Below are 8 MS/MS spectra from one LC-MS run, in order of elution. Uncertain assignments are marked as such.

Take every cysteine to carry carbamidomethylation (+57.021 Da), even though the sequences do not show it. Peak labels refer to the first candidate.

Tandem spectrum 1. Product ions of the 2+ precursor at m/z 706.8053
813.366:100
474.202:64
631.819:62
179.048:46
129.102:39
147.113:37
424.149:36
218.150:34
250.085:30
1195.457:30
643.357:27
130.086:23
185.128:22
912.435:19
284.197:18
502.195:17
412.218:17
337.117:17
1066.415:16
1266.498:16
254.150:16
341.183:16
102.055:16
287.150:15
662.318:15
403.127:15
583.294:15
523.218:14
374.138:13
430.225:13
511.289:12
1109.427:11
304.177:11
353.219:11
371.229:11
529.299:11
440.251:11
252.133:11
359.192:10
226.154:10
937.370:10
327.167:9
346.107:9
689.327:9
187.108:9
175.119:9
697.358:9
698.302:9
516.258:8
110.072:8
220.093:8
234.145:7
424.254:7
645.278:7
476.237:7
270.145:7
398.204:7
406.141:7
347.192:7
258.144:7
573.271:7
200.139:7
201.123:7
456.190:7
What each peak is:
y1-H2O	129.102
y1	147.113
y2	218.150
b9	1195.457
y1-NH3	130.086
b8	1066.415
b10	1266.498
immonium E	102.055
b2-NH3	287.150
y9	1109.427
b2	304.177
b7	937.370
b4	516.258
y4	476.237
y3	347.192
y2-H2O	200.139
y2-NH3	201.123
What it could be:
  FRPDM[+31.9898]EEEEAK - 0.90
Backbone bonds with an ion: 6 of 10
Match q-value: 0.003

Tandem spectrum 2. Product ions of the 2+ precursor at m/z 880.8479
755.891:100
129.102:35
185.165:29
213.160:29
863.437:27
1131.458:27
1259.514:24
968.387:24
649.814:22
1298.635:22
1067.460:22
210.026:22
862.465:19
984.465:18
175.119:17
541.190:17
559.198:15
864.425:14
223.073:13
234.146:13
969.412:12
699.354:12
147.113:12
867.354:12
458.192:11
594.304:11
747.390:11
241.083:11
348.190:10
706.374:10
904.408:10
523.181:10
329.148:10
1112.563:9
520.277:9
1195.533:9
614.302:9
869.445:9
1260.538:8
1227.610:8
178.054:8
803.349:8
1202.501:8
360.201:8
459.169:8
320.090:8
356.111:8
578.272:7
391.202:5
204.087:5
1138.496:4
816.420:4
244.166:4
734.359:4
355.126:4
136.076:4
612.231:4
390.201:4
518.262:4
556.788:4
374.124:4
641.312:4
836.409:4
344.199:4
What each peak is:
y9	1131.458
y11	1259.514
y8	968.387
y9-CH4SO	1067.460
y1	175.119
b5-H2O	541.190
b5	559.198
y7	867.354
b2-H2O	241.083
y7-CH4SO	803.349
y10	1202.501
y3	360.201
b3-H2O	356.111
y5	578.272
y10-CH4SO	1138.496
immonium Y	136.076
b6-H2O	612.231
b3	374.124
What it could be:
  [+42.0106]-ESDQGAYTCEAM[+15.9949]NAR - 0.80

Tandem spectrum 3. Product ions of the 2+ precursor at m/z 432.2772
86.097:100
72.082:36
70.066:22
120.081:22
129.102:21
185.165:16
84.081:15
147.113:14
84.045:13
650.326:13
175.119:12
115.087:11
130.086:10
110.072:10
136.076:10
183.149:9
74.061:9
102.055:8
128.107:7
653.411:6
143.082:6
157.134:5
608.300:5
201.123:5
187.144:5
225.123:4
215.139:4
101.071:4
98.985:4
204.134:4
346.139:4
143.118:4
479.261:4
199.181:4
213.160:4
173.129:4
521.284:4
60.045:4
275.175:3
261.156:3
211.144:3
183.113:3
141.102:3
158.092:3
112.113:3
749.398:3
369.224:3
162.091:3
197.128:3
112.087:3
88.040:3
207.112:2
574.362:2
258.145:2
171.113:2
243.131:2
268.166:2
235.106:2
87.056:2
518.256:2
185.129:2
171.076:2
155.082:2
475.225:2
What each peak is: no ion series assigned
What it could be: unknown

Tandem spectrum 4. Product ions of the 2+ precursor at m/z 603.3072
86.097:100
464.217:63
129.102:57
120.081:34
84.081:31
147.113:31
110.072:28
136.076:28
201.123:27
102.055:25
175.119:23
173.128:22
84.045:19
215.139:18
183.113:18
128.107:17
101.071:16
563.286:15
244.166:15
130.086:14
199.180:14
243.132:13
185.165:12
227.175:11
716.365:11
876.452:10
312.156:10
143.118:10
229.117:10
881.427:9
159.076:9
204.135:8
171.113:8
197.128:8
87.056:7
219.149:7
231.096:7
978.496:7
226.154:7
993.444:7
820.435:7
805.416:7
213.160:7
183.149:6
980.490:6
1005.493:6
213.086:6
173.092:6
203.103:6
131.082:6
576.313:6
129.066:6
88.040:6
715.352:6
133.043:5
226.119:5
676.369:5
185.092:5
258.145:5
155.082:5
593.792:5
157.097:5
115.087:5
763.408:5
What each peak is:
immonium L/I	86.097
y4	464.217
y1-H2O	129.102
immonium K-NH3	84.081
y1	147.113
b2	201.123
immonium E	102.055
a2	173.128
immonium E-H2O	84.045
b2-H2O	183.113
y5	563.286
y1-NH3	130.086
y8	876.452
b3-H2O	312.156
y2	204.135
y7	805.416
y9	1005.493
y6	676.369
What it could be:
  VTEAEIVPM[+31.9898]GK - 0.85
Backbone bonds with an ion: 8 of 10
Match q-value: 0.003

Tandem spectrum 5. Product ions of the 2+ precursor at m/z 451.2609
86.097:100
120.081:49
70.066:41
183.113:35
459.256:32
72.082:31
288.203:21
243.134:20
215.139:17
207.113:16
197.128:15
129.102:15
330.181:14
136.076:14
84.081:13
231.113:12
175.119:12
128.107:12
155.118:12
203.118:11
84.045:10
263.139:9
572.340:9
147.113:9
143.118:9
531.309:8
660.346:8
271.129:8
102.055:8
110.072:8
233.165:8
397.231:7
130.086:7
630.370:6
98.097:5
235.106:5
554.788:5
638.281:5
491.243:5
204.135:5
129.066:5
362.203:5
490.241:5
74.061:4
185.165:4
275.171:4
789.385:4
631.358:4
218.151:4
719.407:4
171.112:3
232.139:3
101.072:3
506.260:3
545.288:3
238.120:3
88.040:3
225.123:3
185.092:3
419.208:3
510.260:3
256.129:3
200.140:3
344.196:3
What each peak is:
immonium L/I	86.097
immonium F	120.081
immonium P	70.066
b2	183.113
y5	459.256
immonium V	72.082
y1-H2O	129.102
b3	330.181
immonium K-NH3	84.081
a2	155.118
y6	572.340
y1	147.113
y1-NH3	130.086
a1	98.097
y2	204.135
int AG	129.066
y4	362.203
y3	275.171
y7	719.407
int AG-CO	101.072
int PSA-H2O	238.120
int PS	185.092
int PSA	256.129
y4-H2O	344.196
What it could be:
  [+26.0157]-VGFLPSAGK - 0.85
Backbone bonds with an ion: 7 of 8
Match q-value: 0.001

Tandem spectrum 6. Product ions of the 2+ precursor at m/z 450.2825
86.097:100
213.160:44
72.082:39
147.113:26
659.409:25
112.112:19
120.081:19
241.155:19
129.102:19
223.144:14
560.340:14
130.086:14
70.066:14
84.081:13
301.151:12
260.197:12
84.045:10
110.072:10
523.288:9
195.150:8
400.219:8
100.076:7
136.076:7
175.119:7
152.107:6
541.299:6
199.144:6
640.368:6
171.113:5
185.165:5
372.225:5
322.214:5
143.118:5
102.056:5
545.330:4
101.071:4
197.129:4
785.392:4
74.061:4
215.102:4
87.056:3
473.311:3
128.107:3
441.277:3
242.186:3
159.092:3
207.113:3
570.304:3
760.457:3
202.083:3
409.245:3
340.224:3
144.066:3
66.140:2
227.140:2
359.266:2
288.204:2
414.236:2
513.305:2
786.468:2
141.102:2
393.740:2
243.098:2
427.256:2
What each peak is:
immonium L/I	86.097
a2	213.160
immonium V	72.082
y1	147.113
y6	659.409
a1	112.112
b2	241.155
y1-H2O	129.102
b2-H2O	223.144
y5	560.340
y1-NH3	130.086
immonium K-NH3	84.081
int VSN	301.151
y2	260.197
b5-H2O	523.288
int VSNV	400.219
b5	541.299
b6	640.368
b3-H2O	322.214
immonium T	74.061
immonium N	87.056
y4	473.311
parent-H2O^2+	441.277
y2-H2O	242.186
y7	760.457
int SN	202.083
b4-H2O	409.245
b3	340.224
y3	359.266
int SNVL	414.236
a5	513.305
b4	427.256
What it could be:
  [+26.0157]-LTVSNVLK - 0.90
Backbone bonds with an ion: 7 of 7
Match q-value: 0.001

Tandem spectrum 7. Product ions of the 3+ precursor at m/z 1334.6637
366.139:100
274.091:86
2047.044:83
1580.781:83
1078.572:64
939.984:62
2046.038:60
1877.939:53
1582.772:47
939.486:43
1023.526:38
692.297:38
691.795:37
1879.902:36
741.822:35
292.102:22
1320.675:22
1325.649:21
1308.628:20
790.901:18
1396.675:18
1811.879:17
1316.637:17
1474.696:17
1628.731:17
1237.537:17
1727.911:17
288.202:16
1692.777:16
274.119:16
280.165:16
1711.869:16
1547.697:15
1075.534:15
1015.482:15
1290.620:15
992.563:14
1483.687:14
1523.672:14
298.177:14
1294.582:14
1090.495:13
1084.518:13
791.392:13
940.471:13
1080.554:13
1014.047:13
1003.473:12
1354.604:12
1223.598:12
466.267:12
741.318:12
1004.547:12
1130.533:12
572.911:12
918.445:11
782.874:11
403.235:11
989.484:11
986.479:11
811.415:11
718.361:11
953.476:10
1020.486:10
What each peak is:
y18 iso1	2047.044
y13	1580.781
y9	1078.572
y16^2+ iso1	939.984
y18	2046.038
y16	1877.939
y16^2+	939.486
y18^2+	1023.526
y11	1320.675
y13^2+	790.901
int PSL-H2O	280.165
int PSL	298.177
int PAPSL	466.267
y6	811.415
What it could be:
  VTVQM[+15.9949]EPSDSYEVLSCIPAPSLPYNQPGICYTLVR as its M+2 isotope - 0.55

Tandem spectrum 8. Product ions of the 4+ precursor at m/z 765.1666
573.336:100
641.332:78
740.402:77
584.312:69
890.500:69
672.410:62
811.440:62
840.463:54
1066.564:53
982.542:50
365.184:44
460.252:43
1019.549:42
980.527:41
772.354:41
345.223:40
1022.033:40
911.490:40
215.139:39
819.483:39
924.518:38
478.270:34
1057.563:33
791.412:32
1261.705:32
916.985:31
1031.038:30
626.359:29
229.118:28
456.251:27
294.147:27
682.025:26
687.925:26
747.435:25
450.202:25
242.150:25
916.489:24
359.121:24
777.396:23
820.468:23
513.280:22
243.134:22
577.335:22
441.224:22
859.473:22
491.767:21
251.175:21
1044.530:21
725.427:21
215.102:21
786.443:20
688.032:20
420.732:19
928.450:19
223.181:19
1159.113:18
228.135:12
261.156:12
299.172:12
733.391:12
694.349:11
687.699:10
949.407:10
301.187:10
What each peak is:
y5	641.332
y6	740.402
b11^2+	584.312
y7	811.440
b7	840.463
b20^2+	1066.564
b9	982.542
y3	365.184
b18^2+	980.527
b19-H2O^2+	1022.033
b8	911.490
int EI-CO	215.139
y8	924.518
y4	478.270
b20-H2O^2+	1057.563
b17^2+ iso1	916.985
b19^2+	1031.038
b5	626.359
int ID	229.118
b8^2+	456.251
y2	294.147
b17^2+	916.489
b4	513.280
int EI	243.134
y5-CH4SO	577.335
b9^2+	491.767
b6	725.427
int VD	215.102
b19^3+ iso1	688.032
b7^2+	420.732
int LN	228.135
b19^3+	687.699
y3-CH4SO	301.187
What it could be:
  RLNEIVDAANAVISHIDQTALAVYIAM[+15.9949]K as its M+2 isotope - 0.99
Backbone bonds with an ion: 17 of 27
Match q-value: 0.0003

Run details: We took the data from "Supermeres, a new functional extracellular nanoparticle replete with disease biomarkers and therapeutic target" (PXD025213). Sample origin: Homo sapiens. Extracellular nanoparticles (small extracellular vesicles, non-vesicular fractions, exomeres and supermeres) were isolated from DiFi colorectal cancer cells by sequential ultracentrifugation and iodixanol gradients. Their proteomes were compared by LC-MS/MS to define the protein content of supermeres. Proteins were proteolysed with trypsin. Spectra from Q Exactive Plus, fragmentation method HCD.